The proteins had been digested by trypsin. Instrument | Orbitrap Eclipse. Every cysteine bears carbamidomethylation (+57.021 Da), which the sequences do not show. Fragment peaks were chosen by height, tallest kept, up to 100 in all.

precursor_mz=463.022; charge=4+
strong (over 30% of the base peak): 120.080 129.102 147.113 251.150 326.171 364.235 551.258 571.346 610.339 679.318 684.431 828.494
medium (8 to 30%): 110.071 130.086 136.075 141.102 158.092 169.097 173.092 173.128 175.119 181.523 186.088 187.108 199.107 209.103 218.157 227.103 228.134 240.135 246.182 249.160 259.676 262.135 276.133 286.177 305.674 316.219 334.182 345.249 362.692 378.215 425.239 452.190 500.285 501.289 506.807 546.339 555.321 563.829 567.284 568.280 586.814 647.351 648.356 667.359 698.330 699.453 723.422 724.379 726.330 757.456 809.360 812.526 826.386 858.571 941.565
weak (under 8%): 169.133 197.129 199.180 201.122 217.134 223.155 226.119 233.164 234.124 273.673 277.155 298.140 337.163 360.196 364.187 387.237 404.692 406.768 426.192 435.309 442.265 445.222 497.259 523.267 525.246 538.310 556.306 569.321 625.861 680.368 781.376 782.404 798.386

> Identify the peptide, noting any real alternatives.
LHLVM[Oxidation]INAEKLPEVVK, probability 99%

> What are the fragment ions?
110.071 [immonium H] | 129.102 [y1-H2O] | 130.086 [y1-NH3] | 147.113 [y1] | 173.128 [y3^2] | 223.155 [a2] | 246.182 [y2] | 251.150 [b2] | 286.177 [y5^2] | 305.674 [b5^2] | 326.171 [internal PEV] | 345.249 [y3] | 360.196 [internal LVM[Oxidation]] | 364.235 [b3] | 406.768 [y7^2] | 425.239 [internal PEVV] | 442.265 [internal AEKL] | 506.807 [y9^2] | 546.339 [b5-CH4SO] | 555.321 [y10-NH3^2] | 563.829 [y10^2] | 571.346 [y5] | 610.339 [b5] | 684.431 [y6] | 723.422 [b6] | 812.526 [y7] | 941.565 [y8]